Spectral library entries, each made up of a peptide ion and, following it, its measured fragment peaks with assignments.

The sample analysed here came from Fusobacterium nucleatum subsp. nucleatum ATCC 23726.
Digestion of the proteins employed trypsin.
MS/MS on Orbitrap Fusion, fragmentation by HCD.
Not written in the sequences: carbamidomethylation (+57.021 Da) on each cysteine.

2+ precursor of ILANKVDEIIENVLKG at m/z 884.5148
```text
147.113	19%
173.452	65%
175.119	33%
183.149	19%
185.129	17% "internal LA"
186.088	15% "internal AN"
186.124	14% "y(2)-H2O"
187.108	20% "y(2)-NH3"
187.144	15%
199.181	100% "a(2)"
204.135	100% "y(2)"
205.097	25%
211.144	15%
215.139	21% "internal EI-CO"
217.082	19% "internal DE-CO"
226.082	14% "internal EN-H2O"
226.119	43%
227.176	92% "b(2)"
228.135	15%
242.187	36% "internal LK"
243.134	21% "internal EI"
243.146	24% "internal NK"
244.093	25% "internal EN"
245.077	15% "internal DE"
288.204	61%
297.156	29%
298.213	24% "b(3)"
299.172	15% "internal LAN"
314.183	17% "internal ANK"
317.219	43% "y(3)"
343.162	28% "internal ENV"
357.178	23% "internal IEN"
358.161	24% "internal DEI"
412.257	14% "b(4)"
456.247	17% "internal IENV"
471.247	19% "internal DEII"
530.331	18% "y(5)"
622.397	16% "b(6)-NH3"
639.420	36% "b(6)"
646.371	17%
659.374	24% "y(6)"
699.365	17%
754.447	14% "b(7)"
770.408	22%
772.458	21% "y(7)"
797.365	17%
813.402	27%
857.511	15%
912.472	15%
926.403	15%
994.565	17%
996.573	82% "b(9)"
1012.535	15%
1041.430	16%
1048.511	15%
1109.658	17% "b(10)"
1126.586	16%
1129.610	44% "y(10)"
1142.480	32%
1213.516	34%
1228.680	34% "y(11)"
1352.745	17% "b(12)"
1417.606	15%
1568.809	25%
```
Estimated confidence: secure

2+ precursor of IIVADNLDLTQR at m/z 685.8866
```text
120.081	8%
129.102	11%
130.086	3%
136.076	7%
143.118	8% "internal VA-CO"
147.113	8%
171.113	7% "internal VA"
173.454	8%
175.119	19% "y(1)"
183.113	3%
185.165	11% "internal IV-CO"
187.072	6% "internal AD"
187.144	5% "internal LT-CO"
199.181	100% "a(2)"
200.140	4% "internal NL-CO"
201.124	5% "internal LD-CO"
212.103	3%
213.051	3%
213.160	8% "internal IV"
215.139	5% "internal LT"
227.176	67% "b(2)"
228.135	5% "internal NL"
229.119	7% "internal LD"
230.077	3% "internal DN"
245.077	3%
246.182	4%
270.073	7%
286.140	3% "internal VAD"
286.152	3% "y(2)-NH3"
301.115	4% "internal ADN"
303.178	5% "y(2)"
326.245	8% "b(3)"
328.187	14%
342.203	3% "internal LDL"
359.266	3%
374.120	3%
387.199	4% "y(3)-NH3"
399.115	25%
404.226	13% "y(3)"
413.277	6%
414.200	3% "internal ADNL"
441.272	8%
468.246	3%
470.189	3%
498.184	8%
517.310	45% "y(4)"
529.226	3%
632.337	29% "y(5)"
673.401	14%
745.421	11% "y(6)"
772.469	17%
786.416	10%
842.439	4% "y(7)-NH3"
859.465	40% "y(7)"
871.538	11%
952.490	3%
957.471	5% "y(8)-NH3"
974.491	36% "y(8)"
1028.504	5% "y(9)-NH3"
1045.528	68% "y(9)"
1081.638	3%
1127.573	5% "y(10)-NH3"
1144.596	73% "y(10)"
1257.682	4% "y(11)"
```
Estimated confidence: secure

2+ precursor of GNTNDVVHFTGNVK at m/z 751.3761
```text
127.050	19%
129.102	34% "y(1)-H2O"
130.086	29% "y(1)-NH3"
147.113	48% "y(1)"
155.045	19% "b(2)-NH3"
172.072	45% "b(2)"
173.453	44%
175.119	31%
199.181	100%
207.113	9%
213.087	19%
216.098	16% "internal NT"
227.103	10%
227.176	34%
229.119	15%
230.078	13% "internal ND"
231.098	9%
235.108	13%
237.135	12% "internal VH"
243.134	11%
246.182	16% "y(2)"
262.141	10%
273.120	25% "b(3)"
285.135	23% "internal HF"
313.114	13% "internal TND-H2O"
329.146	13% "internal NDV"
331.126	30% "internal TND"
341.146	31%
342.130	15%
372.188	10% "internal TGNV"
376.187	12%
390.199	27%
401.715	15% "y(7)++"
417.246	27% "y(4)"
426.236	11%
454.232	12%
467.153	16%
484.180	13% "b(5)-H2O"
485.164	20% "b(5)-NH3"
502.189	10% "b(5)"
503.284	11%
518.294	63% "y(5)"
539.212	12%
556.237	10%
557.247	19%
566.222	10%
584.233	15% "b(6)-NH3"
617.327	17%
628.321	10%
656.317	31%
665.363	65% "y(6)"
755.383	20%
784.412	14% "y(7)-H2O"
802.423	95% "y(7)"
837.389	12% "b(8)"
843.423	76%
901.491	58% "y(8)"
914.459	29%
984.457	13% "b(9)"
1000.559	10% "y(9)"
1115.584	12% "y(10)"
1144.545	13%
1229.627	12% "y(11)"
1256.576	16% "b(12)"
```
Estimated confidence: secure

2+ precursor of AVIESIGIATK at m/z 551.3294
```text
120.081	5%
129.066	6%
129.102	31% "y(1)-H2O"
130.086	8% "y(1)-NH3"
136.076	9%
143.118	100% "a(2)"
147.113	22% "y(1)"
171.113	55% "b(2)"
173.129	5% "internal SI-CO"
185.165	16% "internal VI-CO"
197.129	19%
199.072	4% "internal ES-H2O"
201.124	7% "internal SI"
213.160	5% "internal VI"
215.139	71%
217.082	4% "internal ES"
225.124	10%
229.119	5%
230.151	5% "y(2)-H2O"
239.176	6%
240.135	4% "internal SIG-H2O"
242.151	6% "internal GIA"
243.135	30%
246.182	4%
248.161	20% "y(2)"
254.151	4%
257.162	6%
258.146	21% "internal SIG"
260.107	4%
275.172	9%
282.146	4%
284.198	11% "b(3)"
300.156	15%
301.188	5% "y(3)-H2O"
312.156	13% "internal IES-H2O"
319.199	38% "y(3)"
329.183	4%
330.167	8% "internal IES"
343.199	5% "internal GIAT"
343.235	6%
353.219	15%
369.178	10%
371.230	6% "internal SIGI"
387.189	9% "internal ESIG"
406.213	8%
424.257	5%
432.283	8% "y(4)"
454.268	5%
456.247	4%
472.278	6% "y(5)-NH3"
477.251	11%
482.262	9% "b(5)-H2O"
489.305	37% "y(5)"
500.274	7% "b(5)"
553.301	4%
592.278	15%
602.389	13% "y(6)"
671.411	5% "y(7)-H2O"
689.421	53% "y(7)"
705.362	20%
800.454	13% "y(8)-H2O"
818.464	45% "y(8)"
861.452	11%
931.548	25% "y(9)"
```
Estimated confidence: secure

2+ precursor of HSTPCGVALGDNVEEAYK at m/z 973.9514
```text
159.092	24%
173.454	51%
179.093	20%
195.088	13%
197.103	11% "a(2)"
207.088	88% "b(2)-H2O"
225.098	100% "b(2)"
234.099	25%
244.166	12%
246.099	96%
258.091	17% "internal PC"
260.197	14%
264.110	13%
292.166	13% "y(2)-H2O"
301.187	25%
308.136	55% "b(3)-H2O"
310.177	62% "y(2)"
314.172	27%
315.112	22% "internal PCG"
326.146	22% "b(3)"
357.156	31%
381.214	35% "y(3)"
386.186	17%
402.235	13%
404.251	11%
413.240	24%
414.181	30% "internal PCGV"
442.193	19%
472.241	19%
485.218	18% "internal PCGVA"
492.247	19% "y(4)-H2O"
503.282	20%
510.256	33% "y(4)"
533.292	11%
564.822	12%
570.297	10%
571.305	16%
598.303	19% "internal PCGVAL"
639.300	25% "y(5)"
654.805	21% "b(13)++"
701.383	23%
702.387	28%
711.330	18% "a(7)"
721.309	14% "b(7)-H2O"
738.366	10% "y(6)"
739.321	43% "b(7)"
810.358	34% "b(8)"
852.412	45% "y(7)"
884.393	13%
923.442	32% "b(9)"
955.513	13%
964.949	12% "prec-H2O++"
967.435	15% "y(8)"
983.469	10%
1024.458	64% "y(9)"
1095.489	14% "b(11)"
1130.529	13%
1137.542	29% "y(10)"
1208.581	41% "y(11)"
1209.557	33%
1210.544	15%
1308.601	15% "b(13)"
1364.673	25% "y(13)"
1621.754	51% "y(15)"
```
Estimated confidence: secure